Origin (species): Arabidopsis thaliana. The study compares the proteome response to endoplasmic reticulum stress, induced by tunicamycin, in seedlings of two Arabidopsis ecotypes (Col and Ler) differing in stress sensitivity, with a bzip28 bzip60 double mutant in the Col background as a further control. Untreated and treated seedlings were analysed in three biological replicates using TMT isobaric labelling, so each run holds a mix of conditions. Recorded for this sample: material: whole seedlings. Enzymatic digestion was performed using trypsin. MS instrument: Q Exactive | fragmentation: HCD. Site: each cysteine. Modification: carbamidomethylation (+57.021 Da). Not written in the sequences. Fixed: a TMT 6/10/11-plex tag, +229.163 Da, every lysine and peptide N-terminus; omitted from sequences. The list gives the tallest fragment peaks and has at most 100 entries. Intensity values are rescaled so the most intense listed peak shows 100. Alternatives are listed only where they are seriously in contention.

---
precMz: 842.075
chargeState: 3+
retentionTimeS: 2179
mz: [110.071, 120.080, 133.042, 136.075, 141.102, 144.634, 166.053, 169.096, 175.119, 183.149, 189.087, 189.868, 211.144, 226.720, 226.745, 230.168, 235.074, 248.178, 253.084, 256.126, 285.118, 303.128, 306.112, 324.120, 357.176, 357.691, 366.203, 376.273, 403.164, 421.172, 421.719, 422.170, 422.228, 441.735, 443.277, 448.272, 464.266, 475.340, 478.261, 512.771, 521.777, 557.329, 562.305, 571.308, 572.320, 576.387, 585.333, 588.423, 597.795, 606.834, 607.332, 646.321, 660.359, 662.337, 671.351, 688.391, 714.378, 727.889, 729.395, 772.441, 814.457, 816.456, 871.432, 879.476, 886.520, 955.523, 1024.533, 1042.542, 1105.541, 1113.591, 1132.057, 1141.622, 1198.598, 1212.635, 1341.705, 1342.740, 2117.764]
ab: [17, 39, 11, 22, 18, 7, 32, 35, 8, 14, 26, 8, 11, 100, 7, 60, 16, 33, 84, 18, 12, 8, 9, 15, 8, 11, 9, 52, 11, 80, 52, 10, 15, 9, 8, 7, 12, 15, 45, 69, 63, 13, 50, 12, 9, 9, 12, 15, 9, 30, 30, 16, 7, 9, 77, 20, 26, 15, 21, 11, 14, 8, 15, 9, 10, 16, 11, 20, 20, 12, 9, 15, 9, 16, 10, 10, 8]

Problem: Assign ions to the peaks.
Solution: 166.053 is y1, 253.084 is y2, 324.120 is y3, 421.172 is y4, 448.272 is b2, 585.333 is b3, 714.378 is b4, 357.691 is b4²⁺, 421.719 is b5²⁺, 955.523 is b6, 478.261 is b6²⁺, 1042.542 is b7, 521.777 is b7²⁺, 1141.622 is b8, 571.308 is b8²⁺, 1212.635 is b9, 606.834 is b9²⁺, 1341.705 is b10, 671.351 is b10²⁺, 727.889 is b11²⁺, 189.087 is y2-CH4SO, 235.074 is y2-H2O, 306.112 is y3-H2O, 357.176 is y4-CH4SO, 403.164 is y4-H2O, 1024.533 is b7-H2O, 512.771 is b7-H2O²⁺, 562.305 is b8-H2O²⁺, 662.337 is b10-H2O²⁺, 557.329 is a3, 141.102 is internal PA-CO, 169.096 is internal PA, 256.126 is internal PAS, 285.118 is internal TNS-H2O, 303.128 is internal TNS, 110.071 is Imm-H, 120.080 is Imm-F, 230.168 is tag ion, 422.170 is y4 M+1, 422.228 is b5²⁺ M+1, 607.332 is b9²⁺ M+1

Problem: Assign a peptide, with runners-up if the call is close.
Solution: AFHEQLSVAEITNSAFEPASM[+15.9949]
Posterior probability: 0.99
Not ruled out: -

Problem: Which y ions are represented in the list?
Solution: y1, y2, y3 and y4.